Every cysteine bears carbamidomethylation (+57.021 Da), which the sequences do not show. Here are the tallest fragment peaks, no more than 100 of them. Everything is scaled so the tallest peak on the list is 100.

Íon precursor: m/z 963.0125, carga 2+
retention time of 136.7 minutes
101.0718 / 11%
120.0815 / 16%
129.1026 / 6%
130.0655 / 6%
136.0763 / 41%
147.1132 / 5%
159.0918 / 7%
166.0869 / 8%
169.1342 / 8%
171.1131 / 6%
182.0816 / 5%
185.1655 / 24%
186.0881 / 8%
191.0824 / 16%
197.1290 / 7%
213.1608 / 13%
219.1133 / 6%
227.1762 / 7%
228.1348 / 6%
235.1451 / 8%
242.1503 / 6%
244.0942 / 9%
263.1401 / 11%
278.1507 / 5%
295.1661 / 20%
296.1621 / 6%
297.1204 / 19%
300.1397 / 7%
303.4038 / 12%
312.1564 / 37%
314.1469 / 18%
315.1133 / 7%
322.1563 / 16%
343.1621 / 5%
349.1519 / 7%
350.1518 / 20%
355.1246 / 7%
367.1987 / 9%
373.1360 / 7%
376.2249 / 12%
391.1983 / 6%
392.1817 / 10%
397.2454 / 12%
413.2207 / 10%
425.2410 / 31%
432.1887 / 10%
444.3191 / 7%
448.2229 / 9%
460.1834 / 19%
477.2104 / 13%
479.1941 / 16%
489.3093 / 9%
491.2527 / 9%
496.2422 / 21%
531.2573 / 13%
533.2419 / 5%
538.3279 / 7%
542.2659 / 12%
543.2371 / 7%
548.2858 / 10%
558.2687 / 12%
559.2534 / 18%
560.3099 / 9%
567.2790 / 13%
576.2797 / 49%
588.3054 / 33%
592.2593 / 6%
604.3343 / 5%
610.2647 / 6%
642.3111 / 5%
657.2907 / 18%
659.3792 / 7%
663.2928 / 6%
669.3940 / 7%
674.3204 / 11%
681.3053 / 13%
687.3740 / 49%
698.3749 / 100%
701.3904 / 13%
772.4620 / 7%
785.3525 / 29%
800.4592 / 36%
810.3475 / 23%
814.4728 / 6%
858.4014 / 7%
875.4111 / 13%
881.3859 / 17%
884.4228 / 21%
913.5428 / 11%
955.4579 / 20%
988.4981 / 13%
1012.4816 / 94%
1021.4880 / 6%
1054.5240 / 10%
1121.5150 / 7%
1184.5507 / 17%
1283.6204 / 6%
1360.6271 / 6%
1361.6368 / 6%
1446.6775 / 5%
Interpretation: IIPVDIYVPGCPPTAEAL (0.65)
Measured neutral mass: 1924.010 Da
Fragment assignments: [(698.37, "y7"), (858.40, "y8 +C"), (1012.48, "y10 +PG"), (227.18, "b2 +II"), (538.33, "b5 +PVD"), (814.47, "b7 +IY"), (913.54, "b8 +V"), (136.08, "imm(Y)")]

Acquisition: Biological source: Drosophila melanogaster. The sample was digested using trypsin. Peptide fragmentation: HCD.